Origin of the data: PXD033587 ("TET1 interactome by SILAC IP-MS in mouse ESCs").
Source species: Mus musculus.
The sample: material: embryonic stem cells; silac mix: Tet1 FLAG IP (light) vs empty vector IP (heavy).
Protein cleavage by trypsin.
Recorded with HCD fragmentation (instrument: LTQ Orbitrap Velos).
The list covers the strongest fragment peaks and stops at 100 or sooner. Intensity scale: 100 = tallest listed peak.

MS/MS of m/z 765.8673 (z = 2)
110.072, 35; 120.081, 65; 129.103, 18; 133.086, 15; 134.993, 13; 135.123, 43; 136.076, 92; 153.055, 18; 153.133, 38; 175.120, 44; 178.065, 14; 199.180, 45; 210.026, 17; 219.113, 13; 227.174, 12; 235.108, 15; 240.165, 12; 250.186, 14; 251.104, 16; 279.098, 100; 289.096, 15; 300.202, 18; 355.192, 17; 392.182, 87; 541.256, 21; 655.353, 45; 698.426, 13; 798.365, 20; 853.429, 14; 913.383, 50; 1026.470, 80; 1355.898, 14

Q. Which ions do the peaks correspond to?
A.
| m/z | ion |
|---|---|
| 135.123 | y1-H2O |
| 136.076 | Imm-Y |
| 153.133 | y1 |
| 199.180 | int(LI-CO) |
| 227.174 | int(LI) |
| 240.165 | y2 |
| 251.104 | a2 |
| 279.098 | b2 |
| 355.192 | y3 |
| 392.182 | b3 |
| 541.256 | y5 |
| 798.365 | y7 |
| 913.383 | y8 |
| 1026.470 | y9 |

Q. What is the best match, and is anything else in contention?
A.
1. YDLILDEQGEDSK[Label:13C(6)] - 0.99

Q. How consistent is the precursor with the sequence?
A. Theoretical m/z 765.8669; mass error +0.5 ppm.

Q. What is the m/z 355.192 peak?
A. At m/z 355.192 the ion is y3, which denotes the last 3 residues (DSK), charge 1+.

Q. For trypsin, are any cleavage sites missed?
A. The peptide contains none.